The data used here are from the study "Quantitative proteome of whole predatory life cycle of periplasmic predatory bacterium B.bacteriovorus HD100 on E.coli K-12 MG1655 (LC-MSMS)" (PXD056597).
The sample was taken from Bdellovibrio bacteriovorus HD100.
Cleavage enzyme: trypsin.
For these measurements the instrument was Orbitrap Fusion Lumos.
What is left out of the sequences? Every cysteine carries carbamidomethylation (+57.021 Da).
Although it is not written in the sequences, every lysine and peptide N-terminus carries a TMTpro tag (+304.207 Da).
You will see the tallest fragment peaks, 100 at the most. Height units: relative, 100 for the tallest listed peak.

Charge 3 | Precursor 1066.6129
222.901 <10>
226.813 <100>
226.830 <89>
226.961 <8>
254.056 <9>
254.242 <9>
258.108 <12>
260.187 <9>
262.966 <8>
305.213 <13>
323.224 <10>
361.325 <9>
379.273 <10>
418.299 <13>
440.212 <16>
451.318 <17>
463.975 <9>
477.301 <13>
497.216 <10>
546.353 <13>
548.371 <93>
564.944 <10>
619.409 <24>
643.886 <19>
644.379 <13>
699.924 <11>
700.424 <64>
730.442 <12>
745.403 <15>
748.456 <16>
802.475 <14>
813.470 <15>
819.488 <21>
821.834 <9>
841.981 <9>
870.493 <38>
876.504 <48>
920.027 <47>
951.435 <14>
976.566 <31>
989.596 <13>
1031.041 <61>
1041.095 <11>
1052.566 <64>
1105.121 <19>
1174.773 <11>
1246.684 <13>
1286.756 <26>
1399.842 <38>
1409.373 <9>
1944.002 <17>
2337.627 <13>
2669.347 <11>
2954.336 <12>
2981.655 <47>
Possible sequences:
* TKDGIYLPEGGVIQEIGAEAPK | confident
PTMs: only the fixed ones
Precursor mass error: +0.1 ppm
Share of listed intensity explained: 48%
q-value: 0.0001
Protein match: Copper-containing nitrite reductase (Bd2608, Q6MK08)
Location: 333-354
Organism: Bdellovibrio bacteriovorus
Interpreted peaks:
| m/z | ion |
|---|---|
| 451.318 | y1 |
| 548.371 | y2 |
| 619.409 | y3 |
| 748.456 | y4 |
| 819.488 | y5 |
| 876.504 | y6 |
| 989.596 | y7 |
| 1246.684 | y9 |
| 477.301 | b3 2+ |
| 1286.756 | b6 |
| 643.886 | b6 2+ |
| 1399.842 | b7 |
| 700.424 | b7 2+ |
| 813.470 | b9 2+ |
| 841.981 | b10 2+ |
| 870.493 | b11 2+ |
| 920.027 | b12 2+ |
| 976.566 | b13 2+ |
| 1105.121 | b15 2+ |
| 730.442 | y4-H2O |
| 258.108 | internal QE |
| 440.212 | internal PEGGV |
| 305.213 | cleaved tag |